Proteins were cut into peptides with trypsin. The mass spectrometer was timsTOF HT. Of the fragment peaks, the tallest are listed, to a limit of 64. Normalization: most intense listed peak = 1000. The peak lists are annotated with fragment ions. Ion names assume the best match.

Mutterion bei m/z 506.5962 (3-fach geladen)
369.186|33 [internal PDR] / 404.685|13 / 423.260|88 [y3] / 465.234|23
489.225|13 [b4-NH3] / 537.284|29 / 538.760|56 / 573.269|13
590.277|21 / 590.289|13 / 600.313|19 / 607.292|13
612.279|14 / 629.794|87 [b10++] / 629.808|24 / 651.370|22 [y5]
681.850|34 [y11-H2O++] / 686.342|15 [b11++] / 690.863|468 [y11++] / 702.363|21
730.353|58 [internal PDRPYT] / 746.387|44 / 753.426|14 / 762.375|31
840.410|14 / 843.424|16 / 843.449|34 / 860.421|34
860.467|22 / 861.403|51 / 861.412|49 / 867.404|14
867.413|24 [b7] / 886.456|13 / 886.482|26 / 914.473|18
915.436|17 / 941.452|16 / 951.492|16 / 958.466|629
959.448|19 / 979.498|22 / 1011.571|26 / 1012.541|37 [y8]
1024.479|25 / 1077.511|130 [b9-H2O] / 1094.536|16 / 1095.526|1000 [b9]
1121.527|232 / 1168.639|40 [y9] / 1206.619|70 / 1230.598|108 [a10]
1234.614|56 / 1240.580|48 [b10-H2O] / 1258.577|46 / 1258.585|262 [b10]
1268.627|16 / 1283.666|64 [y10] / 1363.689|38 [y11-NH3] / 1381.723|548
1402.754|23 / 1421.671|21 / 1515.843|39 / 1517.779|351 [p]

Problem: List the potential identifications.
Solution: {"HPDRPYTLDYIK": "confident"}

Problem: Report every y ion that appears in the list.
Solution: y3, y5, y8, y9, y10 and y11.

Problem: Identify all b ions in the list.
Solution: b7, b9, b10 and b11.